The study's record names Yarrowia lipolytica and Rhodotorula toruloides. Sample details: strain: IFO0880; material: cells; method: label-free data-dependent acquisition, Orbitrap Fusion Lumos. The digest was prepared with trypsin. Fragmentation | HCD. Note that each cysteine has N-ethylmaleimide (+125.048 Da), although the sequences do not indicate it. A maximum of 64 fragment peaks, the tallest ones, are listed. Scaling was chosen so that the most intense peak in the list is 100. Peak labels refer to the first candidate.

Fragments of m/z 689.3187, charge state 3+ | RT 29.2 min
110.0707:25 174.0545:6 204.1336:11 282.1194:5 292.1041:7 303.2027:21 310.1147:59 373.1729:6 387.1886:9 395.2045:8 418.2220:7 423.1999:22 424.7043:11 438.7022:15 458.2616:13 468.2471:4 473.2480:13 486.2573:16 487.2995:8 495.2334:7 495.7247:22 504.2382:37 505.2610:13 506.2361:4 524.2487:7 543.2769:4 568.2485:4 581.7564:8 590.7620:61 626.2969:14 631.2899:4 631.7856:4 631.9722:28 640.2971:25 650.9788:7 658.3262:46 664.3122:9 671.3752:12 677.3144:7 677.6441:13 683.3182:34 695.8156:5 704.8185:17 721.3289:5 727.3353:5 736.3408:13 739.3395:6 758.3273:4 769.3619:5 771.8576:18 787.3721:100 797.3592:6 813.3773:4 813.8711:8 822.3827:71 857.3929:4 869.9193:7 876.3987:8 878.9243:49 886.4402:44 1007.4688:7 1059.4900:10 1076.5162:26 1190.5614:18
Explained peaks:
473.2480	y5
658.3262	y7
787.3721	y8
886.4402	y9
1076.5162	y10
1190.5614	y11
664.3122	y12^2
736.3408	y14^2
771.8576	y15^2
822.3827	y16^2
878.9243	y17^2
631.9722	y18^3
650.9788	y19^3
310.1147	b3
423.1999	b4
524.2487	b5
739.3395	b8
876.3987	b9
438.7022	b9^2
495.7247	b10^2
590.7620	b11^2
640.2971	b12^2
704.8185	b13^2
797.3592	b15^2
769.3619	y8-H2O
1059.4900	y10-NH3
727.3353	y14-H2O^2
813.3773	y16-H2O^2
813.8711	y16-NH3^2
869.9193	y17-H2O^2
292.1041	b3-H2O
506.2361	b5-H2O
721.3289	b8-H2O
581.7564	b11-H2O^2
631.2899	b12-H2O^2
631.7856	b12-NH3^2
695.8156	b13-H2O^2
282.1194	a3
395.2045	a4
683.3182	prec-H2O^3
110.0707	immonium H
Candidate: DGHLTASGHNW(+3.99)VEGQGSGPR (fairly high, 90%)
Mods: oxidation to kynurenine on W11
Elemental formula: C85H128N30O31
Mass error: -0.9 ppm
Explained intensity: 78%
Precursor neutral mass: 2064.934 Da
Stretches of unproven order: S7-G8, G14-Q15, G16-R20